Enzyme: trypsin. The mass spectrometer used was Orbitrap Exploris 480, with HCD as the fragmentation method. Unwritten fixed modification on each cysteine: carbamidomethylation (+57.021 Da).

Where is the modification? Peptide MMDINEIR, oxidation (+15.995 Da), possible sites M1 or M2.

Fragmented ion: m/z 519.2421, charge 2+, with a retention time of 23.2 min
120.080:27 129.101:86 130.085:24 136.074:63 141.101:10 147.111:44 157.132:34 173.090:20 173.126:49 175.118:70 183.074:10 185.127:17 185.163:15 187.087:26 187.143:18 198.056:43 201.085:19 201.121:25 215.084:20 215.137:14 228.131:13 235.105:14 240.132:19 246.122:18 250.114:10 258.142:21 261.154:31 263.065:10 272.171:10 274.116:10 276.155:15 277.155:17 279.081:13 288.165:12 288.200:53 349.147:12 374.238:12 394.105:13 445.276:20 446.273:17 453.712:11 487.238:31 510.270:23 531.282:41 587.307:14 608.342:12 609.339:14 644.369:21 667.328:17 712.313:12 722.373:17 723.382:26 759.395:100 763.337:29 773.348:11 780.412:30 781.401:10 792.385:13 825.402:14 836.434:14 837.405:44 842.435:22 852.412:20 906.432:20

The assignment to M2 agrees with y7++ at 453.712 and y7 at 906.432, while the assignment to M1 does not. Site = M2; peptide = MM(ox)DINEIR.

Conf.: 95%
Next best: M(ox)MDINEIR [5%]
Fragment ions, taking the likeliest candidate: 175.118 = y1 +R; 288.200 = y2 +I; 531.282 = y4 +NE; 644.369 = y5 +I; 759.395 = y6 +D; 906.432 = y7 +M(ox); 453.712 = y7++; 279.081 = b2 +MM(ox); 394.105 = b3 +D; 842.435 = y7-CH4SO; 215.084 = b2-CH4SO; 487.238 = p-CH4SO++